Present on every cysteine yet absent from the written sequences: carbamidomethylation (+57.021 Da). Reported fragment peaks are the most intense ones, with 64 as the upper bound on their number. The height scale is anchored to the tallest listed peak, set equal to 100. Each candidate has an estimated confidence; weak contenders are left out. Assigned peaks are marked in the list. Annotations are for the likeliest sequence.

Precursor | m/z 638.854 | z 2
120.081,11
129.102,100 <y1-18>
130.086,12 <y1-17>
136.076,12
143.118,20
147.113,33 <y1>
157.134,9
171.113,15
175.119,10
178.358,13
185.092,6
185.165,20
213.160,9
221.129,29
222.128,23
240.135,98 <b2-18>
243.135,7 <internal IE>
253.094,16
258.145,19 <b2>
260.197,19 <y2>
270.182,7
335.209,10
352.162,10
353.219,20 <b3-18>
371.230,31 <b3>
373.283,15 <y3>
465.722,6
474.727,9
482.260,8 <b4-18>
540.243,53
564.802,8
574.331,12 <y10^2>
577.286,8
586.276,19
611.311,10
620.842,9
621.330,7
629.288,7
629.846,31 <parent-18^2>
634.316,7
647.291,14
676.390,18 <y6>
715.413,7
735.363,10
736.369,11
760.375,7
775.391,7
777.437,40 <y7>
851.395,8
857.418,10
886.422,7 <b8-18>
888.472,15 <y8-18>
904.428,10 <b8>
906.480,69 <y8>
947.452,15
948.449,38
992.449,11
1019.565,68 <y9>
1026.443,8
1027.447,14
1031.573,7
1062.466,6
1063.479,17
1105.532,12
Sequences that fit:
  EKIETSTDILK (prob. 99%)
Modified residues: none | Calculated mass: 1275.6922 Da | Intensity explained: 53% | Bond coverage: 8 of 10 | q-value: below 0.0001 | Observed mass: 1275.693 Da | Stretches of unproven order: S6-D8

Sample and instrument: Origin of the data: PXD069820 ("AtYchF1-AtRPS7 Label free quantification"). Sample from Arabidopsis thaliana. Sample conditions: material: whole seedlings; time: 11 days old. The digest was prepared with trypsin. Spectra were acquired by HCD fragmentation; the instrument was Orbitrap Fusion Lumos.